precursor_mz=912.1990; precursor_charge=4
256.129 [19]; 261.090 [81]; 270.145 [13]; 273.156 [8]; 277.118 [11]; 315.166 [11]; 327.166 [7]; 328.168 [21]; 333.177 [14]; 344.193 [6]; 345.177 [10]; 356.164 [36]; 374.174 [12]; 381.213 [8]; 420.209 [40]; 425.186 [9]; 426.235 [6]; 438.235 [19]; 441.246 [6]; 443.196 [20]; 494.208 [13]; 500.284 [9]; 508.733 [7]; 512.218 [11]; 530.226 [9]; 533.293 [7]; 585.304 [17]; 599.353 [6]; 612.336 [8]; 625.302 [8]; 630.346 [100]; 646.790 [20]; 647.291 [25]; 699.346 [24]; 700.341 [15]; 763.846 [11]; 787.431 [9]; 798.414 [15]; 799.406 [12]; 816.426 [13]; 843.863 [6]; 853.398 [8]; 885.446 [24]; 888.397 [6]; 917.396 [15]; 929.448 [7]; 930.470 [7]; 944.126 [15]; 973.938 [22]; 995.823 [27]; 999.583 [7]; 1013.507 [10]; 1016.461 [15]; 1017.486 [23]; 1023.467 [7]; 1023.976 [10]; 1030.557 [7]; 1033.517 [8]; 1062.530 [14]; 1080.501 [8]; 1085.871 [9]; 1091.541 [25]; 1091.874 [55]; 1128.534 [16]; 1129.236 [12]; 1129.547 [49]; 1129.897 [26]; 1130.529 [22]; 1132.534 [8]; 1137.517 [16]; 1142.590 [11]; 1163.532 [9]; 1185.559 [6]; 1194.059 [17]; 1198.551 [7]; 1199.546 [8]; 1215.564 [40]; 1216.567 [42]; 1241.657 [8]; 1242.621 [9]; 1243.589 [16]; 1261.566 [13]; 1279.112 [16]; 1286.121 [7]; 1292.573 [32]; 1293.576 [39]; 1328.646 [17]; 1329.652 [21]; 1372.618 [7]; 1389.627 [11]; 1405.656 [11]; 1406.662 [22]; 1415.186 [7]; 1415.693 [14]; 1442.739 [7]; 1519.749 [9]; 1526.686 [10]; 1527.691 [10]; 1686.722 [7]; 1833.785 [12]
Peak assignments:
333.177 y3
420.209 y4
533.293 y5
630.346 y6
816.426 y7
930.470 y8
1132.534 y10
1261.566 y11
1389.627 y12
1526.686 y13
763.846 y13++
1686.722 y14
843.863 y14++
1833.785 y15
917.396 y15++
973.938 y16++
1023.467 y17++
1080.501 y18++
1137.517 y19++
1194.059 y20++
1243.589 y21++
1279.112 y22++
1415.186 y24++
995.823 y26+++
1033.517 y27+++
1062.530 y28+++
1091.541 y29+++
1129.236 y30+++
261.090 b2
374.174 b3
944.126 b25+++
315.166 y3-H2O
612.336 y6-H2O
798.414 y7-H2O
356.164 b3-H2O
443.196 b4-H2O
530.226 b5-H2O
799.406 b8-H2O
1142.590 b11-H2O
1241.657 b12-H2O
1406.662 b25-H2O++
273.156 int(SK(cam))
344.193 int(SK(cam)A)
345.177 int(SSLG)
441.246 int(VLNN)
1023.976 y17++ M+1
1091.874 y29+++ M+1
1415.693 y24++ M+1
1527.691 y13 M+1
Candidate: EMISSLGVSK(cam)AVLNNVIFC(cam)HQEDSNWPLSEGK (prob. 75%)

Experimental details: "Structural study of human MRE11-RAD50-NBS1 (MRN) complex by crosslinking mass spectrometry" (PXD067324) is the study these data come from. The biological source of the sample is Homo sapiens. Crosslinking mass spectrometry of purified recombinant human MRE11-RAD50-NBS1 (MRN) complex bound to DNA in the presence of ATM, to support cryo-EM structural models of DNA end sensing. One crosslinked gel sample was injected twice with two stepped collision energy settings. Conditions of this sample: material: purified recombinant MRN complex with ATM and DNA; strain: Expi293F (expression host); treatment: BS3 crosslinking with 80 bp dsDNA, ATP and ATM; extract: in-gel trypsin digest. Proteolysis: trypsin. These spectra were measured on Orbitrap Exploris 480. Where isotope peaks gave a fragment's charge, it was converted to its singly charged m/z.